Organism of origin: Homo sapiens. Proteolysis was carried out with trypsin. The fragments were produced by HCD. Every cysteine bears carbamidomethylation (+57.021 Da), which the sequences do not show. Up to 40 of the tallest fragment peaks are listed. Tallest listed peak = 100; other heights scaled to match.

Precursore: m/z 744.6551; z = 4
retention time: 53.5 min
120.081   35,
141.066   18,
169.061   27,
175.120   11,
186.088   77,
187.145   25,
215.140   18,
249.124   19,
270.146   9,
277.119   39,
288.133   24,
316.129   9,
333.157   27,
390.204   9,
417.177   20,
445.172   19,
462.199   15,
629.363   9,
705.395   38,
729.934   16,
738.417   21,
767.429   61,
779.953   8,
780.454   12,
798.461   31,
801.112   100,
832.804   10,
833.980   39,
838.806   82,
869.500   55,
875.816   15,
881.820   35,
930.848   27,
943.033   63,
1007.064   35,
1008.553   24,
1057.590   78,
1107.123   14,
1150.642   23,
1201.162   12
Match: ANFELTSVTQFAAHQENKRLVGFVIR
Estimated confidence: 0.99
Modifications: none; Calculated monoisotopic mass: 2974.5777 Da; Precursor mass error: +4.6 ppm; Cleavages seen: 14 of 25; From protein: DCC-interacting protein 13-beta (APPL2, Q8NEU8); Protein positions: 556-581; Protein's organism: Homo sapiens; Measured neutral mass: 2974.591 Da
Peak annotations: y1+ at 175.120, y12++ at 729.934, y13++ at 798.461, y14++ at 833.980, y15++ at 869.500, y16++ at 943.033, y17++ at 1007.064, y18++ at 1057.590, y18+++ at 705.395, y19++ at 1107.123, y19+++ at 738.417, y20++ at 1150.642, y20+++ at 767.429, y21++ at 1201.162, y21+++ at 801.112, y22+++ at 838.806, y23+++ at 881.820, y24+++ at 930.848, b2+ at 186.088, b3+ at 333.157, b4+ at 462.199, b2-NH3+ at 169.061, b3-NH3+ at 316.129, b4-NH3+ at 445.172, int(LT-CO) at 187.145, int(LT) at 215.140, int(FE-CO) at 249.124, int(FE) at 277.119, int(FEL) at 390.204, immonium F at 120.081